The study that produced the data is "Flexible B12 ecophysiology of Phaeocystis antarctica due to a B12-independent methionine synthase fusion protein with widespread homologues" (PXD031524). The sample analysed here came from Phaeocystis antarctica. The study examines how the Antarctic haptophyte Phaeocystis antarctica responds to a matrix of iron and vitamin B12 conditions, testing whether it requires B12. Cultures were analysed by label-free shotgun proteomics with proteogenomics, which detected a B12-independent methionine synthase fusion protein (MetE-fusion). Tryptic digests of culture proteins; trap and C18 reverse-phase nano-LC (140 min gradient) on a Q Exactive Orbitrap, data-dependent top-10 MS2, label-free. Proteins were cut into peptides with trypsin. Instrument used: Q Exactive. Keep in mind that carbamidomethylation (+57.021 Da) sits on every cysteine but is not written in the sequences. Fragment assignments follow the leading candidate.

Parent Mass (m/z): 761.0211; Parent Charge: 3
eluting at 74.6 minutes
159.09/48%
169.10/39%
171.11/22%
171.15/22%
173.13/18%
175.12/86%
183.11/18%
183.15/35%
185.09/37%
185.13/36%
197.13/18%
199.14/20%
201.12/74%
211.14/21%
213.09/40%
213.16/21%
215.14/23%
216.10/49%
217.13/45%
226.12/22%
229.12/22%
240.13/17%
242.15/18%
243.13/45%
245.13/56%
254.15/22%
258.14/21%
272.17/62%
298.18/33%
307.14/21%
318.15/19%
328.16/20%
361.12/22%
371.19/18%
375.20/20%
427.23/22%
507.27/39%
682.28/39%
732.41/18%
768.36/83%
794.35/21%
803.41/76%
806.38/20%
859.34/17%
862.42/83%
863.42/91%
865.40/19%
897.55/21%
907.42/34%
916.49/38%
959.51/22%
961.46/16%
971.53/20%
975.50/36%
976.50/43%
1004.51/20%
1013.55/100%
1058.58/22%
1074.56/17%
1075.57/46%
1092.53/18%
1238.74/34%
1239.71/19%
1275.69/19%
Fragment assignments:
mz,ion
794.35,y6
682.28,y11++
243.13,b2
371.19,b3
258.14,y2-NH3
215.14,a2
159.09,W immonium
Peptide call: IEQFVITSPDNNESWDMQK
Estimated confidence: possible, 60%
Observed mass: 2280.041 Da